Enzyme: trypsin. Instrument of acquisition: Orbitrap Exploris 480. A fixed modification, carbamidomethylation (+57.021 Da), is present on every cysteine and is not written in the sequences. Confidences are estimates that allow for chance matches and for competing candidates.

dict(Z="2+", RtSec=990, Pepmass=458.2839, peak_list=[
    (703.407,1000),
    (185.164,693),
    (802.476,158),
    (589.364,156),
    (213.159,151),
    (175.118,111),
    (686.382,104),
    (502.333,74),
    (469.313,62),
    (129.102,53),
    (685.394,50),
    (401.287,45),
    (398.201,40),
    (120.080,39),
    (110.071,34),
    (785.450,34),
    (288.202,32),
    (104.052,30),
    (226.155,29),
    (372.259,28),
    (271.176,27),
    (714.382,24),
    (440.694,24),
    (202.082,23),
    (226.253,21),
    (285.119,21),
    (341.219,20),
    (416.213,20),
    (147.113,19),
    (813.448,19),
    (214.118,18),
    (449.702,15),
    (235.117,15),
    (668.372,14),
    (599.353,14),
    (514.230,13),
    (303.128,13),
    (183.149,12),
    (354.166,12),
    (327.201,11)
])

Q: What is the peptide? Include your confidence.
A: LVNSTLIR
Confidence in the match: almost certain, 99%

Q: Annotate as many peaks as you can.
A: {"703.407": "y6", "185.164": "a2", "802.476": "y7", "589.364": "y5", "213.159": "b2", "175.118": "y1", "686.382": "y6-NH3", "502.333": "y4", "685.394": "y6-H2O", "401.287": "y3", "785.450": "y7-NH3", "288.202": "y2", "271.176": "y2-NH3", "202.082": "NS internal", "285.119": "NST-H2O internal", "416.213": "NSTL internal", "214.118": "VN internal", "303.128": "NST internal", "327.201": "b3"}

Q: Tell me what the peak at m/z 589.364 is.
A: It is y5 at m/z 589.364: the last 5 residues (STLIR), charge 1+.